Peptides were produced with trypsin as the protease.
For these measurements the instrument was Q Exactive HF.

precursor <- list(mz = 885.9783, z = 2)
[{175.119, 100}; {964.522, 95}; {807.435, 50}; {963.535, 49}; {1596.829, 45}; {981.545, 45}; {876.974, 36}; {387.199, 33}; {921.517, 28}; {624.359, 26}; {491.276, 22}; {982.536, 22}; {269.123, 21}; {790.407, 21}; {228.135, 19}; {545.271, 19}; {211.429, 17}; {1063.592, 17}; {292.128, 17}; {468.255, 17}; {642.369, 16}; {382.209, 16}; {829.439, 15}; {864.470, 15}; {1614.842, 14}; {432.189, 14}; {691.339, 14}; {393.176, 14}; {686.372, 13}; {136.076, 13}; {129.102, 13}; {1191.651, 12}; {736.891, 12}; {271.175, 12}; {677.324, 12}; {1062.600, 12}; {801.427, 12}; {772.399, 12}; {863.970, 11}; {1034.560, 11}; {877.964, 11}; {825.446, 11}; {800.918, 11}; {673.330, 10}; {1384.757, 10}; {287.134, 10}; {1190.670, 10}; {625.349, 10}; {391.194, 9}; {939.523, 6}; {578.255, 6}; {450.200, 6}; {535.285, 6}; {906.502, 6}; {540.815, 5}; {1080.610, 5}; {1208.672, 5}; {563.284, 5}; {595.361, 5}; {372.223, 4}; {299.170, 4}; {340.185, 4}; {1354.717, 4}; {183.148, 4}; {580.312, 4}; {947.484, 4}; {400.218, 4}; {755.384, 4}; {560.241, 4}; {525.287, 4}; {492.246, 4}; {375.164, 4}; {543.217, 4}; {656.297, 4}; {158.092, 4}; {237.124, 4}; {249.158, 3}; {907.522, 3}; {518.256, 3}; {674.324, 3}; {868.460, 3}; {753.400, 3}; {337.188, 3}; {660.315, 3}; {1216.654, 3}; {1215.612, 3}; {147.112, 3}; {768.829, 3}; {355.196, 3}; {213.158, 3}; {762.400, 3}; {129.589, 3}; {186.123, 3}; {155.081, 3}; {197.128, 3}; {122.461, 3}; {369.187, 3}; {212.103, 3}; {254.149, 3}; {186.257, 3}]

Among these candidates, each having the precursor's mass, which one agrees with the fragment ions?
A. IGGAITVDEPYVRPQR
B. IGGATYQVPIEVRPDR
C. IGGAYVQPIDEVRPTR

Best fit: B
b and y ions matched to peaks: 9 for A, 20 for B and 7 for C.

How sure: very strong
Labelled peaks: y1 (175.119), y8-NH3 (964.522), y8-H2O (963.535), b15 (1596.829), y8 (981.545), prec-H2O++ (876.974), y3 (387.199), y5-H2O (624.359), y8++ (491.276), b10-H2O (982.536), b8 (790.407), b3 (228.135), b6-H2O (545.271), y9-NH3 (1063.592), int YQ (292.128), int VRPD (468.255), y5 (642.369), b5-H2O (382.209), y15++ (829.439), b7 (691.339), int TYQ (393.176), y11++ (686.372), Y immonium (136.076), y10-NH3 (1191.651), y12++ (736.891), a4 (271.175), y9-H2O (1062.600), b8-H2O (772.399), y14++ (800.918), b7-H2O (673.330), b13 (1384.757), int GGAT (287.134), y10-H2O (1190.670), y5-NH3 (625.349), int YQV (391.194), a6 (535.285), y9++ (540.815), y9 (1080.610), y10 (1208.672), b6 (563.284), a5 (372.223), b4 (299.170), int PIE (340.185), y11-NH3 (1354.717), b5 (400.218), y4-H2O (525.287), int TYQV (492.246), int TYQ-H2O (375.164), y1-NH3 (158.092), b7-NH3 (674.324), y6-H2O (753.400), int VP (197.128), y3-H2O (369.187)